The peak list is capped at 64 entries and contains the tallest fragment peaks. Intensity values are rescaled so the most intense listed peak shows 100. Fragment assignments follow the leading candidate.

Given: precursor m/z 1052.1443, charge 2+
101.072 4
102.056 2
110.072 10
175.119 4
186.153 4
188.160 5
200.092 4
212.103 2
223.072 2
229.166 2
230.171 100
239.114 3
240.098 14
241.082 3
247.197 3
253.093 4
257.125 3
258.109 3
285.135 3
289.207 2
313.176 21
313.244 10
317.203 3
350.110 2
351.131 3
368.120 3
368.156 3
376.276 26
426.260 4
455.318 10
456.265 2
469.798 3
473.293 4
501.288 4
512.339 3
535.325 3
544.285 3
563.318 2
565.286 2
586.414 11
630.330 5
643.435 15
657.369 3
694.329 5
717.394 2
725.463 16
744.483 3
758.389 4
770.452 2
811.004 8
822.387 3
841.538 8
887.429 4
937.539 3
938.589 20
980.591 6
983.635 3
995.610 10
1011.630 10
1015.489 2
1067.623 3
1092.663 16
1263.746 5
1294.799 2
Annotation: y_1 +K[TMT6plex] (376.276), y_3 +PI (586.414), y_4 +G (643.435), y_5 +T (744.483), y_6 +P (841.538), y_7 +P (938.589), y_7(2+) (469.798), y_8 +G (995.610), y_9 +P (1092.663), b_6 (1011.630), a_6 (983.635), int. PPTGPI (563.318), intact tag (230.171)
Ranked matches:
  [TMT6plex]-VIILDK[Succinyl]PGPPTGPIK[TMT6plex]	0.85
  none of these	0.15
Elemental formula: C93[13C]8H169N19[15N]2O26; Monoisotopic mass: 2102.2757 Da; Precursor error: -0.8 ppm; Matched intensity: 49%; Bond coverage: 8 of 14; From protein: Titin (Ttn, A2ASS6); Precursor neutral mass: 2102.274 Da; Order taken from the database: V1-K6, P13-I14

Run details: The material is from Mus musculus. Sample details: strain: C57BL/6 background; material: tibialis anterior muscle; health: mixed: healthy and Duchenne muscular dystrophy models; time: 80 weeks of age; multiplexed genotypes: wild type, mdx, mdx52 (3 mice each); fraction: IEF fraction 43. The proteins had been digested by trypsin. Data were collected with HCD fragmentation on Q Exactive.